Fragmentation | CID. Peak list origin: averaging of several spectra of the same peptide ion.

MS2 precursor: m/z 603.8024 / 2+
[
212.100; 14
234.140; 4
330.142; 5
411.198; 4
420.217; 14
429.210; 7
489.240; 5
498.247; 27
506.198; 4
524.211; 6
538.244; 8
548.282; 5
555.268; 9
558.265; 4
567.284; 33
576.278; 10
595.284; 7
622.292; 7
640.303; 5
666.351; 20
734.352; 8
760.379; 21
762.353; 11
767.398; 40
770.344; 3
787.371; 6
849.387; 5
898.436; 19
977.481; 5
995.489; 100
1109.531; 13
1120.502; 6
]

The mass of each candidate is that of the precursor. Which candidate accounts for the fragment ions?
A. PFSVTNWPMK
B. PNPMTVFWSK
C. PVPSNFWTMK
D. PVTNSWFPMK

Answer B: PNPMTVFWSK.

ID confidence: secure, 99%
Peaks accounted for: 234.140 (y2+), 420.217 (y3+), 567.284 (y4+), 666.351 (y5+), 767.398 (y6+), 898.436 (y7+), 995.489 (y8+), 498.247 (y8++), 1109.531 (y9+), 555.268 (y9++), 212.100 (b2+), 640.303 (b6+), 787.371 (b7+), 977.481 (y8-H2O+), 489.240 (y8-H2O++), 524.211 (b5-NH3+), 622.292 (b6-H2O+), 770.344 (b7-NH3+), 595.284 (parent-NH3++), 330.142 (PMT internal), 429.210 (PMTV internal), 576.278 (PMTVF internal), 762.353 (PMTVFW internal)